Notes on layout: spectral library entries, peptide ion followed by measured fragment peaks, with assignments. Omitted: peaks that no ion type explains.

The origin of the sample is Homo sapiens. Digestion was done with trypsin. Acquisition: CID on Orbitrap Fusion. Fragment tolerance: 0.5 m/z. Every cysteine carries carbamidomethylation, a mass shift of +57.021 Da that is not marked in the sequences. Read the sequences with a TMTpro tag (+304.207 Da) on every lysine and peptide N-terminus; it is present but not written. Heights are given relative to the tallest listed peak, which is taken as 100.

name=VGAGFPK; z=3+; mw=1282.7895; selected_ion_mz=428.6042
mass,I(rel) %,label
274.7,12,y2++
295.3,10,b4++
348.3,36,y3++
359.8,4,b5-H2O++
368.8,100,b5++
451.3,4,y1
548.4,44,y2
549.3,10,y2 isotope
589.4,14,b4
590.4,4,b4 isotope
736.4,2,b5
737.3,1,b5 isotope
Match confidence: 95%

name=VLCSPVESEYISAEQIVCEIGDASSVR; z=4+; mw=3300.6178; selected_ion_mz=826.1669
mass,I(rel) %,label
361.2,41,y3
448.3,27,y4
634.3,52,y6
653.4,15,y12++ or b9++
677.5,21,b3
691.3,100,y7
692.2,49,y7 isotope
764.4,33,b4
781.9,19,y14++
804.3,17,y8
917.6,30,y17++
935.1,18,b14++
999.1,31,y18++ or b15++
1055.8,55,b16++
1093.5,21,y10
1105.4,78,b17++
Match confidence: 99%